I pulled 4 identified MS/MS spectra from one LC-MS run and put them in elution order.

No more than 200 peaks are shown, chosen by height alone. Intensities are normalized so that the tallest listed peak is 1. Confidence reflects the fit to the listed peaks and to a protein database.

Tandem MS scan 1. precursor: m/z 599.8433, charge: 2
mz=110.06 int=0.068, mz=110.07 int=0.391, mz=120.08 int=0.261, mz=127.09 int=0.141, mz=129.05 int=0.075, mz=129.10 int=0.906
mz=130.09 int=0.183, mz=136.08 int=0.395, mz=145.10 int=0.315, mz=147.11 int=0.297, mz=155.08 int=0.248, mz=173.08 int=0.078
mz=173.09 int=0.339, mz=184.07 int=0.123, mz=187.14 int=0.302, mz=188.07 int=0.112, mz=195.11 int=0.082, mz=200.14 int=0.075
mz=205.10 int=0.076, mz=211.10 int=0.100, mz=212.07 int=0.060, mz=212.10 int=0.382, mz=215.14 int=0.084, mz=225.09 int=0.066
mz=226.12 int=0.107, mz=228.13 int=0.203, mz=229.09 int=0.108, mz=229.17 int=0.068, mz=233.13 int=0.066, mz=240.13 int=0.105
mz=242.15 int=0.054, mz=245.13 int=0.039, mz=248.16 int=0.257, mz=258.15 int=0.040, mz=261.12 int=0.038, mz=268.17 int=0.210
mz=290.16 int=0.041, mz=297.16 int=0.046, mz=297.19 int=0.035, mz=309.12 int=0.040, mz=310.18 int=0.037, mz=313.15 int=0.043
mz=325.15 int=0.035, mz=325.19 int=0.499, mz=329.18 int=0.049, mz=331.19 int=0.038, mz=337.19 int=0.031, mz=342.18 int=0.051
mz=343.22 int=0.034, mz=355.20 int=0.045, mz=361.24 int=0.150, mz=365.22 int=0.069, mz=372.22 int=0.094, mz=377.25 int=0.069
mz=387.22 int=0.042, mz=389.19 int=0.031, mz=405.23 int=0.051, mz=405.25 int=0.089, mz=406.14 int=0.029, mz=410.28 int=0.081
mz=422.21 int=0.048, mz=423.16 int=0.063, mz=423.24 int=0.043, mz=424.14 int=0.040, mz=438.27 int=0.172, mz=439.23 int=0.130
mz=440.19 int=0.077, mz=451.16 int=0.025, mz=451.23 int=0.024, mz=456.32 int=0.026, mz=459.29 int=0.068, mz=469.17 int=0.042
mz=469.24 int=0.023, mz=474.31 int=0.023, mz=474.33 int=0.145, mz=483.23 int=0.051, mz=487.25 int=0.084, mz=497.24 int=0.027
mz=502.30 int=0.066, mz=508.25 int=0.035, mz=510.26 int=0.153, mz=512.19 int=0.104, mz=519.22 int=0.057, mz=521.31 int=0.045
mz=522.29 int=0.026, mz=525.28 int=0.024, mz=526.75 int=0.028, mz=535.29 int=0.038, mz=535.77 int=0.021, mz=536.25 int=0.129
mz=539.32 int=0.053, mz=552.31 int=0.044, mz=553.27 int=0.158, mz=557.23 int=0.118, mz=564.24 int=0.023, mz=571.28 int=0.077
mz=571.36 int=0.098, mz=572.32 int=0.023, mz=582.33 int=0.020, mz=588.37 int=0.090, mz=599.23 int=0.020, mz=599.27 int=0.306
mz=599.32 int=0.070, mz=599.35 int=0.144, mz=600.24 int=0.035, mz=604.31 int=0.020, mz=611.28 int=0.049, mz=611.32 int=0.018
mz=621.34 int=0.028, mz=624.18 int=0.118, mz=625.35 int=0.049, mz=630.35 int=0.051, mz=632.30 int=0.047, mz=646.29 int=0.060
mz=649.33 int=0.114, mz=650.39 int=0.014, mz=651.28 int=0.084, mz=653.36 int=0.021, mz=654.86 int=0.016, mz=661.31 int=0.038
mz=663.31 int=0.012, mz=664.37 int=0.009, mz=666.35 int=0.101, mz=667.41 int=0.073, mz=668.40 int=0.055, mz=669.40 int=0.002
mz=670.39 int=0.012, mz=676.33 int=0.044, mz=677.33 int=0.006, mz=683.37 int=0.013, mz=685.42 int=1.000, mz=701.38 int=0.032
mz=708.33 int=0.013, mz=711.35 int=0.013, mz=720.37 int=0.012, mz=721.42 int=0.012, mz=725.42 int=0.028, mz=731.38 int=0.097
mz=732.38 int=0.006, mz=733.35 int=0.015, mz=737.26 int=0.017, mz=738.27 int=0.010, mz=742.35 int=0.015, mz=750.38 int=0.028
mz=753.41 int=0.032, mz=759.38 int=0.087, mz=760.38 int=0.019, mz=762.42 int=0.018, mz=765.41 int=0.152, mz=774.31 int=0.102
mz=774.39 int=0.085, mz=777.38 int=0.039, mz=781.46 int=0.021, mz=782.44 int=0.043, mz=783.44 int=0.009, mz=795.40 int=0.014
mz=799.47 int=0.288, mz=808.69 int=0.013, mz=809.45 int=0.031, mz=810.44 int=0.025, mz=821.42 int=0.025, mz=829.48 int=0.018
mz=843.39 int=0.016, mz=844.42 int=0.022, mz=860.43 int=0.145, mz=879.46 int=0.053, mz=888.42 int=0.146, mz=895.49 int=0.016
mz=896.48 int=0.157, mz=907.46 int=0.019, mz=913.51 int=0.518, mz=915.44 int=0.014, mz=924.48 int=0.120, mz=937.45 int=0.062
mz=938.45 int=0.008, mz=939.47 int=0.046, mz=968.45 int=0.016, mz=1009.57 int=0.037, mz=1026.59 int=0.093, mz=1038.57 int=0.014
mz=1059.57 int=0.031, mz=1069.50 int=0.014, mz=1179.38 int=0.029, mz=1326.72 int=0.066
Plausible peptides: {"ATINNPNLLTK": "99%"}
Mods: none | Elemental formula: C52H91N15O17 | Precursor error: +0.3 ppm | Observed mass: 1197.672 Da | Order taken from the database: A1-T2
What each peak is:
| m/z | ion |
|---|---|
| 147.11 | y1 |
| 248.16 | y2 |
| 361.24 | y3 |
| 474.33 | y4 |
| 588.37 | y5 |
| 685.42 | y6 |
| 343.22 | y6++ |
| 799.47 | y7 |
| 913.51 | y8 |
| 1026.59 | y9 |
| 173.09 | b2 |
| 129.10 | y1-H2O |
| 130.09 | y1-NH3 |
| 456.32 | y4-H2O |
| 667.41 | y6-H2O |
| 668.40 | y6-NH3 |
| 781.46 | y7-H2O |
| 782.44 | y7-NH3 |
| 895.49 | y8-H2O |
| 896.48 | y8-NH3 |
| 1009.57 | y9-NH3 |
| 155.08 | b2-H2O |
| 268.17 | b3-H2O |
| 497.24 | b5-NH3 |
| 708.33 | b7-NH3 |
| 821.42 | b8-NH3 |
| 145.10 | a2 |
| 325.19 | int. PNL |
| 329.18 | int. TIN |
| 342.18 | int. INN |
| 438.27 | int. PNLL |
| 439.23 | int. INNP |
| 440.19 | int. NNPN |
| 539.32 | int. PNLLT |
| 669.40 | y6-NH3 M+1 |
| 783.44 | y7-NH3 M+1 |

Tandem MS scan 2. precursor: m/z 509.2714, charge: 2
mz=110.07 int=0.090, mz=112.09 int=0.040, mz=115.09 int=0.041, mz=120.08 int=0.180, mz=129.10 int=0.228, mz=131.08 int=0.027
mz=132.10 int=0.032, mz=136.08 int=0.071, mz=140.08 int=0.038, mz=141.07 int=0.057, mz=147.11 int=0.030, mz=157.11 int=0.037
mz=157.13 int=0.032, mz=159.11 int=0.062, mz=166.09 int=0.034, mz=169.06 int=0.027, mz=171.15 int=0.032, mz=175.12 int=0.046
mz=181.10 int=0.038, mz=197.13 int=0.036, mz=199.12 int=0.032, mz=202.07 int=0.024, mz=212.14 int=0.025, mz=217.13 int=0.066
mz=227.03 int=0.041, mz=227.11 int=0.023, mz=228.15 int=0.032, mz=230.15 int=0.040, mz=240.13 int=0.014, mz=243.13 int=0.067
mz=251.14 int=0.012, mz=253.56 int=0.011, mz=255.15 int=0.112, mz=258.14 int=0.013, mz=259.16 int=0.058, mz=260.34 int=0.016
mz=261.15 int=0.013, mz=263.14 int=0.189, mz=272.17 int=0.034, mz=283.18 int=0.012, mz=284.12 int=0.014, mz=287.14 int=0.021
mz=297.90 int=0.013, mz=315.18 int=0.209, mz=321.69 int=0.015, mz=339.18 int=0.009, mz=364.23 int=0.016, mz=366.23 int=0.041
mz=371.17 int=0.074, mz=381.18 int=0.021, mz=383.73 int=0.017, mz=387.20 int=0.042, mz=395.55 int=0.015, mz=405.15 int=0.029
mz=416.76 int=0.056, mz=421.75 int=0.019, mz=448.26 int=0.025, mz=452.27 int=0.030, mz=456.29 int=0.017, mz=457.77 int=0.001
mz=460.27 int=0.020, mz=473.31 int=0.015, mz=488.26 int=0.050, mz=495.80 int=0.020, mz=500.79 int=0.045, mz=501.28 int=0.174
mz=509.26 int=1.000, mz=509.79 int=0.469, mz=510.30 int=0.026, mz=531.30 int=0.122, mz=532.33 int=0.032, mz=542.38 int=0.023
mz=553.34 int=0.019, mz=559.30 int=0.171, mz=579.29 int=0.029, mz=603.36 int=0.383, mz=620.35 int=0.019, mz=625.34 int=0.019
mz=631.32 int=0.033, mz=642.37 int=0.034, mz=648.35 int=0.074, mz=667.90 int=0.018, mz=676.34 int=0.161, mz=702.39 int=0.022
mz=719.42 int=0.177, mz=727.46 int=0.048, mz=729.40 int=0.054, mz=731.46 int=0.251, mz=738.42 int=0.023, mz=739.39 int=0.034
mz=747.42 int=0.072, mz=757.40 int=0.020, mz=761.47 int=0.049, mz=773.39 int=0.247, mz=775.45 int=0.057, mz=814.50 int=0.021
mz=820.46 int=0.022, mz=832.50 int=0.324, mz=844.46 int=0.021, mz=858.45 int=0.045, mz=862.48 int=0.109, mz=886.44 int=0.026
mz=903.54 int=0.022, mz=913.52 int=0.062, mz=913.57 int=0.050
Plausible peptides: {"RAPYAPTEL": "90%"}
Mods: none | Elemental formula: C46H72N12O14 | Precursor error: -0.8 ppm | Observed mass: 1016.528 Da | Order taken from the database: R1-A2, P3-Y4, P6-T7
What each peak is:
| m/z | ion |
|---|---|
| 132.10 | y1 |
| 261.15 | y2 |
| 228.15 | b2 |
| 488.26 | b4 |
| 559.30 | b5 |
| 757.40 | b7 |
| 886.44 | b8 |
| 243.13 | y2-H2O |
| 739.39 | b7-H2O |
| 460.27 | a4 |
| 531.30 | a5 |
| 729.40 | a7 |
| 858.45 | a8 |
| 112.09 | imm R-NH3 |
| 136.08 | imm Y |
Likely also present: NATKARIPF (2+), giving y1 166.09, y2 263.14, b3 287.14, y4 532.33, y5 603.36, b6 642.37, y6 731.46, y7 832.50, y8 903.54

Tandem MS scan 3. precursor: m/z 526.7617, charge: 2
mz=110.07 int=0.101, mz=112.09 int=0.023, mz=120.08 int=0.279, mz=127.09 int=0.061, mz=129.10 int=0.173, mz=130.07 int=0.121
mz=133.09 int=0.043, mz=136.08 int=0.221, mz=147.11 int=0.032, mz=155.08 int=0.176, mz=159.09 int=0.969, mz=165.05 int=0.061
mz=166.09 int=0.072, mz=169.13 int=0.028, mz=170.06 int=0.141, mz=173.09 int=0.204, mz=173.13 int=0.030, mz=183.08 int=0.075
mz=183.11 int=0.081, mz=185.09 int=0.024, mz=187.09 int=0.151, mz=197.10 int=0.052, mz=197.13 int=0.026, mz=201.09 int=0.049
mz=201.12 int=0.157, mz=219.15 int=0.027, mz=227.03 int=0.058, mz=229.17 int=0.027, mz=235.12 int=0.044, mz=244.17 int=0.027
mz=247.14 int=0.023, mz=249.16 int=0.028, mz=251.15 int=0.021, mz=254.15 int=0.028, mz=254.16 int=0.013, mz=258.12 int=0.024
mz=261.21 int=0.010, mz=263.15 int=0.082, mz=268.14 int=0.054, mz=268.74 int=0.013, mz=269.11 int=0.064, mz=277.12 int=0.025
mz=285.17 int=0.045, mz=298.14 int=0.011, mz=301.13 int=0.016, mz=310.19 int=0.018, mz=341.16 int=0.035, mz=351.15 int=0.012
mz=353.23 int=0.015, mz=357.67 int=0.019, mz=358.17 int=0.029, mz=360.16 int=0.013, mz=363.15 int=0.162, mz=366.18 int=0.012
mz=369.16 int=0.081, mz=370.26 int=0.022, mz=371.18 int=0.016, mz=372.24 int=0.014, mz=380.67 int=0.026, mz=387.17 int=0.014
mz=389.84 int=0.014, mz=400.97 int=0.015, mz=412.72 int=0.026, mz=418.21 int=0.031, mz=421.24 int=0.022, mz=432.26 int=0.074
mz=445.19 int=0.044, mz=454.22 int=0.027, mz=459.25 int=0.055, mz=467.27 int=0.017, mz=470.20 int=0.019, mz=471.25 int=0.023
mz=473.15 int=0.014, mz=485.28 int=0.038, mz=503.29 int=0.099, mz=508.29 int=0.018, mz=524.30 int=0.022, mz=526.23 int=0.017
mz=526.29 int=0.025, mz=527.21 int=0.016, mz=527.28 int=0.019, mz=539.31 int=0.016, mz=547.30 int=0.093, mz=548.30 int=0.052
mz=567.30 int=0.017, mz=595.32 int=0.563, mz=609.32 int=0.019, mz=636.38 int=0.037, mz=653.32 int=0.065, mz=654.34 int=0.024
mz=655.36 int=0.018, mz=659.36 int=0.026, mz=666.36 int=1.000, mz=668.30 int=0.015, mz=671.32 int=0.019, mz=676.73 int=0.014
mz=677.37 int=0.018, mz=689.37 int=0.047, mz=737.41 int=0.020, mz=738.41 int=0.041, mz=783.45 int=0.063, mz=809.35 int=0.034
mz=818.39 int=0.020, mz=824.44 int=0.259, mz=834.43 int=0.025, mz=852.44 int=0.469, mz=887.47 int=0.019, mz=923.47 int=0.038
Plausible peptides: {"EAWAGRISY": "99%"}
Mods: none | Elemental formula: C48H69N13O14 | Precursor error: +0.1 ppm | Observed mass: 1051.509 Da | Order taken from the database: G5-R6, S8-Y9
What each peak is:
| m/z | ion |
|---|---|
| 269.11 | y2 |
| 595.32 | y5 |
| 666.36 | y6 |
| 852.44 | y7 |
| 923.47 | y8 |
| 201.09 | b2 |
| 387.17 | b3 |
| 671.32 | b6 |
| 834.43 | y7-H2O |
| 418.21 | y7-NH3++ |
| 183.08 | b2-H2O |
| 369.16 | b3-H2O |
| 653.32 | b6-H2O |
| 173.09 | a2 |
| 173.13 | int. IS-CO |
| 183.11 | int. IS-H2O |
| 201.12 | int. IS |
| 258.12 | int. AW |
| 285.17 | int. AGR |
| 471.25 | int. WAGR |
| 112.09 | imm R-NH3 |
| 136.08 | imm Y |
| 159.09 | imm W |

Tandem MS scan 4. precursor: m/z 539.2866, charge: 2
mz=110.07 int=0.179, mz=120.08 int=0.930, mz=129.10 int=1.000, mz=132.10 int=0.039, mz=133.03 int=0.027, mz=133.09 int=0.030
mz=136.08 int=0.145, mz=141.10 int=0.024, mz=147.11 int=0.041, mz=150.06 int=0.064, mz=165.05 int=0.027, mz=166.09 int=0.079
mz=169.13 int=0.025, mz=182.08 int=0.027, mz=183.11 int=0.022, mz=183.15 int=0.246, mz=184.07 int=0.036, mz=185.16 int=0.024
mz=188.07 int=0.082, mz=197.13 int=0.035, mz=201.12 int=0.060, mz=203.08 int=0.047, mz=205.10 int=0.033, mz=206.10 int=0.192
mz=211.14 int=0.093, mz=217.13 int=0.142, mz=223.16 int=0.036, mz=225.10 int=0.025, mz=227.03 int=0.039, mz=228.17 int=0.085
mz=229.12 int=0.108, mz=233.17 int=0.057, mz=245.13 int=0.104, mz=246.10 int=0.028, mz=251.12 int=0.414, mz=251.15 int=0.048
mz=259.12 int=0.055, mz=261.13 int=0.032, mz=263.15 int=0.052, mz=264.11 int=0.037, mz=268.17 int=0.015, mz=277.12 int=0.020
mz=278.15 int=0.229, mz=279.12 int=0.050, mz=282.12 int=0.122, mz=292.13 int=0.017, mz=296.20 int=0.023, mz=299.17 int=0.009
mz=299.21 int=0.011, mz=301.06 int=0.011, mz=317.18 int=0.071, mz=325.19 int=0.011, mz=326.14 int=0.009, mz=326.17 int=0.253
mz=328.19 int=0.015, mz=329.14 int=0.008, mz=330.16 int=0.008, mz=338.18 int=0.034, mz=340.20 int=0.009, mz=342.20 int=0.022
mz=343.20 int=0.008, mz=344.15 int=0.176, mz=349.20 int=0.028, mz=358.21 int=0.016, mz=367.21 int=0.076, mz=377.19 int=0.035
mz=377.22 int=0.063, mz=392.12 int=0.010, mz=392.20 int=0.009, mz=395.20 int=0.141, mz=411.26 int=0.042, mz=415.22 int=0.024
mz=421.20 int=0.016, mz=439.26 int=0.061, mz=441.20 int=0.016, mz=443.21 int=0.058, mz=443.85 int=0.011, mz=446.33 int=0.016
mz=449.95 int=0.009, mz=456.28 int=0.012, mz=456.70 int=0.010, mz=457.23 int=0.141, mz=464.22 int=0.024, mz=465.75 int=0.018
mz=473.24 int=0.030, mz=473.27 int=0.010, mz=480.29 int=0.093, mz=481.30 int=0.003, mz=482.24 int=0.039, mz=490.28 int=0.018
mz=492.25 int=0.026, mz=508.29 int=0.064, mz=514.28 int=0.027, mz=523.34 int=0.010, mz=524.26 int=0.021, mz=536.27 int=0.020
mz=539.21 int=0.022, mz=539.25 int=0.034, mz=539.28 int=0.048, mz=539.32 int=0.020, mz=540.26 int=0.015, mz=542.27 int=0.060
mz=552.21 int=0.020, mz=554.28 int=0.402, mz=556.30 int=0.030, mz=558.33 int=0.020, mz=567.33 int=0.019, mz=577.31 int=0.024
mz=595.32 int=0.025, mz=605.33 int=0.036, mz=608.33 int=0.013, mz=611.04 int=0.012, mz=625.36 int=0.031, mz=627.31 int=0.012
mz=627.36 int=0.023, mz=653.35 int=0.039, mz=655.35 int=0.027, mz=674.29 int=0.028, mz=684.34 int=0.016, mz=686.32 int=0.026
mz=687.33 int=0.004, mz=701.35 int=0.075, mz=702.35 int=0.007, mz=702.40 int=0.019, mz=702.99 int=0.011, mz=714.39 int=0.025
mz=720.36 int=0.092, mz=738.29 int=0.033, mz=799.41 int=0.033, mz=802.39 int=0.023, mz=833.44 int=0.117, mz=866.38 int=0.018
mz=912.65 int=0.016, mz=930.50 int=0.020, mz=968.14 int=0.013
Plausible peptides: {"FPLDLDVKM": "99%"}
Mods: none | Elemental formula: C50H80N10O14S | Precursor error: +1.0 ppm | Observed mass: 1076.559 Da | Order taken from the database: none
What each peak is:
| m/z | ion |
|---|---|
| 150.06 | y1 |
| 278.15 | y2 |
| 377.22 | y3 |
| 492.25 | y4 |
| 605.33 | y5 |
| 720.36 | y6 |
| 833.44 | y7 |
| 930.50 | y8 |
| 465.75 | y8++ |
| 245.13 | b2 |
| 358.21 | b3 |
| 473.24 | b4 |
| 701.35 | b6 |
| 261.13 | y2-NH3 |
| 340.20 | b3-H2O |
| 217.13 | a2 |
| 539.28 | precursor++ |
| 326.17 | int. PLD |
| 328.19 | int. LDV |
| 342.20 | int. LDL |
| 343.20 | int. DVK |
| 344.15 | int. DLD |
| 439.26 | int. PLDL |
| 443.21 | int. DLDV |
| 456.28 | int. LDVK |
| 457.23 | int. LDLD |
| 554.28 | int. PLDLD |
| 653.35 | int. PLDLDV |
| 120.08 | imm F |
| 702.35 | b6 M+1 |

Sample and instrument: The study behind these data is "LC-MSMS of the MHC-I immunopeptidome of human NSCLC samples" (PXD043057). The sample comes from Homo sapiens. Conditions of this sample: material: lung tumor tissue; clinical group: non-small cell lung carcinoma; extract: MHC class I immunoprecipitation (W6/32), eluted peptides. No protease digestion was performed before the peptides were measured. Which instrument? orbitrap.